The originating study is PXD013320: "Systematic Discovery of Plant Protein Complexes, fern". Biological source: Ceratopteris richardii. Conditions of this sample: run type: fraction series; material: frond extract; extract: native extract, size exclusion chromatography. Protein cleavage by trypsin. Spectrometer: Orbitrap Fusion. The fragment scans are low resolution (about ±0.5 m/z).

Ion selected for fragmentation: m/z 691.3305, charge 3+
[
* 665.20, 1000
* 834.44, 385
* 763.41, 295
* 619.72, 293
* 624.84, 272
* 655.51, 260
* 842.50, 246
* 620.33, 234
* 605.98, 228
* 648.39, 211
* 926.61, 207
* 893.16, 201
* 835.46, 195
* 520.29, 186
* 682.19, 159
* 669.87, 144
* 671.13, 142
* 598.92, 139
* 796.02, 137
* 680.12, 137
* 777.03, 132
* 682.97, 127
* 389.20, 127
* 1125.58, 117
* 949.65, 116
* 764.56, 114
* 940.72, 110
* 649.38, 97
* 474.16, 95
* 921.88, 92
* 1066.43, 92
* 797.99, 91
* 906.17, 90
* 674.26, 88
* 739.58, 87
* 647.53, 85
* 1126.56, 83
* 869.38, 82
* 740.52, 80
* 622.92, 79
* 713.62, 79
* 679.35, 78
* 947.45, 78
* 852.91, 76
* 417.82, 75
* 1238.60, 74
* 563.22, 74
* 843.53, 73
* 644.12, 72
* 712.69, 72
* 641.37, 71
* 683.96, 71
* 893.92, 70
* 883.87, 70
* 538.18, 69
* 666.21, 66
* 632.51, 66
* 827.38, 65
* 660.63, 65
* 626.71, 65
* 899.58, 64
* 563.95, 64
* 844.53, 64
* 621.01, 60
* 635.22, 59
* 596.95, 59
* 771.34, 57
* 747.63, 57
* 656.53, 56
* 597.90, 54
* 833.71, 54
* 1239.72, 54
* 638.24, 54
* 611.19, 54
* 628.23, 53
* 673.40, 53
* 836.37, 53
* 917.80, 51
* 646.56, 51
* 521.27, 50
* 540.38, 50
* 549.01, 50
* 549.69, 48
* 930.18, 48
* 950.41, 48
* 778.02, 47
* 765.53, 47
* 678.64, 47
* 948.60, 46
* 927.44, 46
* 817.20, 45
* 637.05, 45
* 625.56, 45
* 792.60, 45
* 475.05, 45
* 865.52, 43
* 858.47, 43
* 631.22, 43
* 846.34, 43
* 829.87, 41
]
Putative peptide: GYDEEIRDFLADQMTLR
Certainty: 0.99
Calculated mass: 2070.9681 Da; Precursor error: +0.8 ppm; Intensity explained: 34%; Cleavages seen: 10 of 16; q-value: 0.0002; Residues whose order the peaks leave open: G1-Y2, E4-F9
Explained peaks: 389.20 = y3, 474.16 = y8 2+, 520.29 = y4, 521.27 = y4 isotope, 619.72 = b10 2+, 648.39 = y5, 649.38 = y5 isotope, 655.51 = b11 2+, 763.41 = y6, 764.56 = y6 isotope, 777.03 = b13 2+, 834.44 = y7, 842.50 = b14 2+, 869.38 = y14 2+, 893.16 = b15 2+, 926.61 = y15 2+, 947.45 = y8, 948.60 = y8 isotope, 949.65 = b16 2+, 1125.58 = b9, 1126.56 = b9 isotope, 1238.60 = b10, 1239.72 = b10 isotope